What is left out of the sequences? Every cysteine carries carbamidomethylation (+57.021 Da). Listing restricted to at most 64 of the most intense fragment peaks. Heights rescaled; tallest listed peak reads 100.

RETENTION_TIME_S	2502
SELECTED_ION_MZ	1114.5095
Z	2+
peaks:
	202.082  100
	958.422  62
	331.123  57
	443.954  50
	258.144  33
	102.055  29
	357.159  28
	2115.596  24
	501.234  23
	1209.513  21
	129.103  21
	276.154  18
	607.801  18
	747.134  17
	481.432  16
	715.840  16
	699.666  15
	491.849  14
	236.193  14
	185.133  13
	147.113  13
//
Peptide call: NSELGPMQLHVGANM(+15.99)DQNEK, probability 50% / NSELGPM(+15.99)QLHVGANMDQNEK, probability 40%
Protein: Flagellin (flaB, A0A0B7GXE1)
Location: 143-162
Precursor neutral mass: 2227.004 Da
Fragment matches, taking the likeliest candidate: 102.06 immonium E, 129.10 y1-H2O, 147.11 y1, 202.08 b2, 258.14 y2-H2O, 276.15 y2, 331.12 b3, 357.16 int(PMQ), 501.23 b5, 715.84 b14-H2O^2, 958.42 y9-CH4SO

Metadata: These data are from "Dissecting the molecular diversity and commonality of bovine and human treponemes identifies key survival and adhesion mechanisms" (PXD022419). Sample details: material: cell pellet. The protease here was trypsin. Acquisition was done on Q Exactive.